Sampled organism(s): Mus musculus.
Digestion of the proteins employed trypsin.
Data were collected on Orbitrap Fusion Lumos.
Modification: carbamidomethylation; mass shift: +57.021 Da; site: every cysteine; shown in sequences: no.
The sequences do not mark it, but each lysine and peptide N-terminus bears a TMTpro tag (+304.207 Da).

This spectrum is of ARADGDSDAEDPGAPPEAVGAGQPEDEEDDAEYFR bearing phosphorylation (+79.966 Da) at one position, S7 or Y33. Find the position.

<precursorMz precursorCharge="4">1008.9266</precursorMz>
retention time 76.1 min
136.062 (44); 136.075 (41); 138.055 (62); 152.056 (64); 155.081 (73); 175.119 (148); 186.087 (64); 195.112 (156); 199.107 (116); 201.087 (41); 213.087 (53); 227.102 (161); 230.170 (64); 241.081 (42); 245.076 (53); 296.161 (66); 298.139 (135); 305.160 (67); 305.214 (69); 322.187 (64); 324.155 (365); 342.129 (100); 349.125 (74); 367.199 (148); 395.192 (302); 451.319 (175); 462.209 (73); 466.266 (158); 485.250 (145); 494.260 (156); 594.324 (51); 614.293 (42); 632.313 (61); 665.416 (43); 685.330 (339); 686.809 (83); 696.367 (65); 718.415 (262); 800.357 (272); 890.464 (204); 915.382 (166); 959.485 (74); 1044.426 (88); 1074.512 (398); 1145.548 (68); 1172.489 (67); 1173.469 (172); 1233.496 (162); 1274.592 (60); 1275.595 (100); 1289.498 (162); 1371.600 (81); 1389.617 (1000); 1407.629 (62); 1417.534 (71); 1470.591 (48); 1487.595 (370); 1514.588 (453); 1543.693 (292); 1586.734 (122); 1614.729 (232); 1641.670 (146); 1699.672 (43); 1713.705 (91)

The modified site is S7, giving ARADGDS(+79.97)DAEDPGAPPEAVGAGQPEDEEDDAEYFR. Ion evidence (y5 at 685.330, b11 at 1487.595 and y12 at 1514.588) fits S7, not Y33.

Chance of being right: 0.99
Assigned peaks: 136.075 -> Y immonium, 155.081 -> int PG, 175.119 -> y1, 186.087 -> int GQ, 195.112 -> int PP, 199.107 -> int PE-CO, 201.087 -> int AE, 213.087 -> int DP, 227.102 -> int PE, 245.076 -> int ED, 298.139 -> int PEA, 305.160 -> y2-NH3, 305.214 -> whole tag, 322.187 -> y2, 324.155 -> int PPE, 342.129 -> int EDP, 395.192 -> int APPE, 485.250 -> y3, 494.260 -> int PPEAV, 614.293 -> y4, 685.330 -> y5, 718.415 -> b4, 800.357 -> y6, 890.464 -> b6, 915.382 -> y7, 959.485 -> b7-H3PO4, 1044.426 -> y8, 1074.512 -> b8-H3PO4, 1145.548 -> b9-H3PO4, 1172.489 -> b8, 1173.469 -> y9, 1274.592 -> b10-H3PO4, 1389.617 -> b11-H3PO4, 1417.534 -> y11, 1487.595 -> b11, 1514.588 -> y12, 1543.693 -> b13-H3PO4, 1614.729 -> b14-H3PO4, 1641.670 -> b13, 1699.672 -> y14